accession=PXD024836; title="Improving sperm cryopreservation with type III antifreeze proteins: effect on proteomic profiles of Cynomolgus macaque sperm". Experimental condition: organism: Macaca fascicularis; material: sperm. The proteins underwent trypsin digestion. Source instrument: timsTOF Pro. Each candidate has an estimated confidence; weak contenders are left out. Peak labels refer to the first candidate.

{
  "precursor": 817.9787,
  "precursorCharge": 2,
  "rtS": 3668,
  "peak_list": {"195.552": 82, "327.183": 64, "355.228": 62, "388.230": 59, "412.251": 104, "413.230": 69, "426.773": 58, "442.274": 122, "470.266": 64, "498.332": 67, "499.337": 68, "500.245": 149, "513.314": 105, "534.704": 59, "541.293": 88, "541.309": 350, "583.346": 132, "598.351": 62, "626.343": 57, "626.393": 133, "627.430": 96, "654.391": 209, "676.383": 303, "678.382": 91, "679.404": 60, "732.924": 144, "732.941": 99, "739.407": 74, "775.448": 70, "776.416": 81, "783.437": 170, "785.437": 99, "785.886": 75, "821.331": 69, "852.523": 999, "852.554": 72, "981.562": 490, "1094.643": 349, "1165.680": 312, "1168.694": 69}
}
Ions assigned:
m/z 498.332: y4+
m/z 852.523: y7+ +PEK
m/z 981.562: y8+ +E
m/z 1094.643: y9+ +L
m/z 1165.680: y10+ +A
m/z 583.346: y10++
m/z 676.383: y11++ +W
m/z 732.924: y12++ +L
m/z 470.266: b4+
m/z 541.309: b5+ +A
m/z 654.391: b6+ +L
m/z 783.437: b7+ +E
m/z 442.274: a4+
m/z 513.314: a5+
m/z 626.393: a6+
m/z 500.245: internal WALE
Possible peptides:
* GLLWALEPEKPLLR | 0.99
PTMs: none
Formula: C78H127N19O19
Theoretical neutral mass: 1633.9556 Da
Error: -7.8 ppm
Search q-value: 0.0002
Measured neutral mass: 1633.943 Da